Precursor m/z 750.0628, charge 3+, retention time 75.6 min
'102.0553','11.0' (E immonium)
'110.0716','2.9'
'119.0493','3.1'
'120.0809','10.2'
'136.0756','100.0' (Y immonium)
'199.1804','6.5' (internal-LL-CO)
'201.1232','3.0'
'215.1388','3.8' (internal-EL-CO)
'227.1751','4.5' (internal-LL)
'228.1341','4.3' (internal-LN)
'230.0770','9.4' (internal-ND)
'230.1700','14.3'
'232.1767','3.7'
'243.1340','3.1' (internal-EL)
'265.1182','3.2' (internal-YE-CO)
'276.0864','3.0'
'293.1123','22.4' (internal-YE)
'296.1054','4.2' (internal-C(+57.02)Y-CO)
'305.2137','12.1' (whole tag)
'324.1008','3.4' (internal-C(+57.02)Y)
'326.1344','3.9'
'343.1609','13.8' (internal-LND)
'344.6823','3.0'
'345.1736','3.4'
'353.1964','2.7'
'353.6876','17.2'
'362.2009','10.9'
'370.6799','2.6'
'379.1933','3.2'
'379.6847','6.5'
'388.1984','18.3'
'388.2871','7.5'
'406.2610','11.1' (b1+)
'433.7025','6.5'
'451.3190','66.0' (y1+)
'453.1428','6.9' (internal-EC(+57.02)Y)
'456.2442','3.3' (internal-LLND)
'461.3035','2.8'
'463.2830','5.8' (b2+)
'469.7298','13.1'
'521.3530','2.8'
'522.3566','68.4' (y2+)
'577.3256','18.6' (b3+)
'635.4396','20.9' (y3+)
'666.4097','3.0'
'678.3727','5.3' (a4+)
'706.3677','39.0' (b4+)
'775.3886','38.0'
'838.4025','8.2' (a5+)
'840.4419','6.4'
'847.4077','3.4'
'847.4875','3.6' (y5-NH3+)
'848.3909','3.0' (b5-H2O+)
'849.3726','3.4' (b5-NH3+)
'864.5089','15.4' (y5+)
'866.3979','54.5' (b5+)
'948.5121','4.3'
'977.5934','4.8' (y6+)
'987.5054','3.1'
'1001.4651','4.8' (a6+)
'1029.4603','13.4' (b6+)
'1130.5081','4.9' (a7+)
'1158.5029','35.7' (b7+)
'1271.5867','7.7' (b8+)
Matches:
1. (+304.21)-TGNEC(+57.02)YELLNDLAK(+304.21) (0.99)
Modifications: a TMTpro tag on the N-terminus, carbamidomethylation on C5 and a TMTpro tag on K14
Theoretical neutral mass: 2247.1702 Da
Precursor mass error: -1.6 ppm
Share of listed intensity explained: 75%
Residues the ladder does not order: N10-D11

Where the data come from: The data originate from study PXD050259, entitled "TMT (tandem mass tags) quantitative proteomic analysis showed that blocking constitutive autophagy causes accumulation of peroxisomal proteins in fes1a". Source species: Arabidopsis thaliana. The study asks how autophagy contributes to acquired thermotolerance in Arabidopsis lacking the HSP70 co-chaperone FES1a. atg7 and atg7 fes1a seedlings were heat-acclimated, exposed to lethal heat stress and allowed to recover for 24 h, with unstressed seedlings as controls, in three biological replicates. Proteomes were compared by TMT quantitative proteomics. Recorded for this sample: material: seedlings; medium: MS solid medium. For digestion, trypsin was used. Setup: Q Exactive HF, HCD.